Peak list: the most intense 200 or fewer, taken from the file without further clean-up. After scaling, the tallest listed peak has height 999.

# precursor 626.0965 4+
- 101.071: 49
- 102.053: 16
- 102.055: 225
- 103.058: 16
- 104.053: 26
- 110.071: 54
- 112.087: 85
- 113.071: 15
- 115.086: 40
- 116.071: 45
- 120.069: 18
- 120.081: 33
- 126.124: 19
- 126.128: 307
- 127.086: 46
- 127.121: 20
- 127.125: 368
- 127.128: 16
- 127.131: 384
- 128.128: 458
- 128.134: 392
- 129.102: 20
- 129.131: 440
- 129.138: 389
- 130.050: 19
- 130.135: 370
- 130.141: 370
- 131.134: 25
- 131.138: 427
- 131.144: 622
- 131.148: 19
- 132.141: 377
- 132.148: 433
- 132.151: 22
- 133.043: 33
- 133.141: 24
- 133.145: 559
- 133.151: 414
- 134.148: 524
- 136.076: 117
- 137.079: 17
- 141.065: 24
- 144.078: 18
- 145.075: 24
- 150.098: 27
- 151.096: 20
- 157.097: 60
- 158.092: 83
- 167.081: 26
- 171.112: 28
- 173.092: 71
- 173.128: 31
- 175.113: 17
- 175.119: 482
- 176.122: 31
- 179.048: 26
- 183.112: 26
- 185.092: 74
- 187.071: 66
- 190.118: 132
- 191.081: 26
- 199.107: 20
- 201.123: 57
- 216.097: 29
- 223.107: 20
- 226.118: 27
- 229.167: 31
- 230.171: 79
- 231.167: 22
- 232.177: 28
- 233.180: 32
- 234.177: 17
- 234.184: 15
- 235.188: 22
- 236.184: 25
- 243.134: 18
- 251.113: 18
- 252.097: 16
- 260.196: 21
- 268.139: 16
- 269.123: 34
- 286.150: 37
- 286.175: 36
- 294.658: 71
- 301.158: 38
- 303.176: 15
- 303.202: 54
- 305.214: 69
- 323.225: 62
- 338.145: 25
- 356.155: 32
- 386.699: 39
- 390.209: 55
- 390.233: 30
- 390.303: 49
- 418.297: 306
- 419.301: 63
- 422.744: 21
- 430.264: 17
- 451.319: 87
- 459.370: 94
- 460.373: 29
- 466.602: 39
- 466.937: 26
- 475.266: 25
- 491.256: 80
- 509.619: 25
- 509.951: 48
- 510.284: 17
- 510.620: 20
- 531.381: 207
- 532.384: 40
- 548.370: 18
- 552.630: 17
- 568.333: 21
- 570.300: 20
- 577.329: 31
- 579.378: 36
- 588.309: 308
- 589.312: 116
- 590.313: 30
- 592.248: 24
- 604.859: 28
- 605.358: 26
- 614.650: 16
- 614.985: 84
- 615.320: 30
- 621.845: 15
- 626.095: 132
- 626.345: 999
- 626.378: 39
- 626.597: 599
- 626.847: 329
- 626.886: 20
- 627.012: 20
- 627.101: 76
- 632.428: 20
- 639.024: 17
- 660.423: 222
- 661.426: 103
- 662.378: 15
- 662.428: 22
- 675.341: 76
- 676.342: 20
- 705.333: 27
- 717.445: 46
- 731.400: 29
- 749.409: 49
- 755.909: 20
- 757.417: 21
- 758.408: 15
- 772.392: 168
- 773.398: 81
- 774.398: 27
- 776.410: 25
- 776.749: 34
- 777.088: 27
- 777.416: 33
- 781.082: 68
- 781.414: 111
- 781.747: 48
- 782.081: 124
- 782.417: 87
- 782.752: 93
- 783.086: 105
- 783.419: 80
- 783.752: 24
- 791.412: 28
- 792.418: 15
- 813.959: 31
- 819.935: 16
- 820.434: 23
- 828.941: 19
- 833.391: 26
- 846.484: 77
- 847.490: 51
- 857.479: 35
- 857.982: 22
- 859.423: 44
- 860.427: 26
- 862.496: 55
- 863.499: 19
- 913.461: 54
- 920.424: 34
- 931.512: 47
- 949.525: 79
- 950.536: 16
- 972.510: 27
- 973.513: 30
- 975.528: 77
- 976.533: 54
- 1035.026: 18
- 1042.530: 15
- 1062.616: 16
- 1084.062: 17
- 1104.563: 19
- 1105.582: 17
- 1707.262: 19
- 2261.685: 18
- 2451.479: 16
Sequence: [TMTpro]-LLEGEEERLRLSPSPTSQR, high
PTMs: a TMTpro tag on the N-terminus
Elemental formula: C100[13C]7H182N30[15N]2O36
Precursor mass error: -0.0 ppm
Cleavages seen: 16 of 18
Taxon: Homo sapiens
Neutral mass: 2500.357 Da
Residues the ladder does not order: R8-R10
Peak assignments:
imm(Q)	101.071
imm(E)	102.055
imm(E) iso1	103.058
imm(R-NH3)	112.087
reporter ion	126.124
reporter ion	126.128
reporter ion	127.121
reporter ion	127.125
reporter ion	127.128
reporter ion	127.131
reporter ion	128.128
reporter ion	128.134
reporter ion	129.131
reporter ion	129.138
reporter ion	130.135
reporter ion	130.141
reporter ion	131.134
reporter ion	131.138
reporter ion	131.144
reporter ion	131.148
reporter ion	132.141
reporter ion	132.148
reporter ion	132.151
reporter ion	133.141
reporter ion	133.145
reporter ion	133.151
reporter ion	134.148
SP-CO internal	157.097
y1-NH3+	158.092
SP-H2O internal	167.081
PT-CO internal	171.112
LS-CO internal	173.128
y1+	175.119
y1+ iso1	176.122
LS-H2O internal	183.112
SP internal	185.092
EG internal	187.071
PT internal	199.107
LS internal	201.123
SQ internal	216.097
LE internal	243.134
y2-NH3+	286.150
y5++	294.658
y2+	303.176
cleaved tag	305.214
y7++	386.699
y3+	390.209
a1+	390.303
b1+	418.297
b1+ iso1	419.301
y12+++	466.602
y12+++ iso1	466.937
y4+	491.256
y13+++	509.619
b2+	531.381
b2+ iso1	532.384
y14+++	552.630
y5-H2O+	570.300
b12+++	577.329
y5+	588.309
y5+ iso1	589.312
y5+ iso2	590.313
y16+++	614.650
p-NH3++++	621.845
p++++	626.095
a3+	632.428
b3+	660.423
b3+ iso1	661.426
b3+ iso2	662.428
y6+	675.341
y6+ iso1	676.342
b4+	717.445
y7+	772.392
y7+ iso1	773.398
y7+ iso2	774.398
y14-NH3++	819.935
y14-NH3++ iso1	820.434
b5+	846.484
b5+ iso1	847.490
y8+	859.423
y8+ iso1	860.427
y9+	972.510
y9+ iso1	973.513
b6+	975.528
b6+ iso1	976.533
y18++	1042.530
b7+	1104.563

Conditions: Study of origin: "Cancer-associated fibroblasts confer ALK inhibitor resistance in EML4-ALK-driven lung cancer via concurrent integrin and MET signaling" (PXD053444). Derived from Homo sapiens. The study asks how cancer-associated fibroblasts make EML4-ALK-driven non-small cell lung cancer cells resistant to ALK kinase inhibitors. Cell-type-specific labelling with amino acid precursors (CTAP) was combined with TMTpro 16-plex expression proteomics to compare cancer cells in monoculture and in coculture with fibroblasts, treated with vehicle (DMSO) or an ALK inhibitor, with 4 replicates each. All runs here are high-pH fractions of one multiplexed pool. Sample conditions: run type: fraction series; extract: whole proteome (no phospho-enrichment); tmt channels: vehicle (DMSO) or ALK inhibitor (AL1), monoculture or coculture with fibroblasts, 4 replicates each; fraction: 11. The digesting enzyme was trypsin. Instrument used: Q Exactive. Fragmentation used: HCD.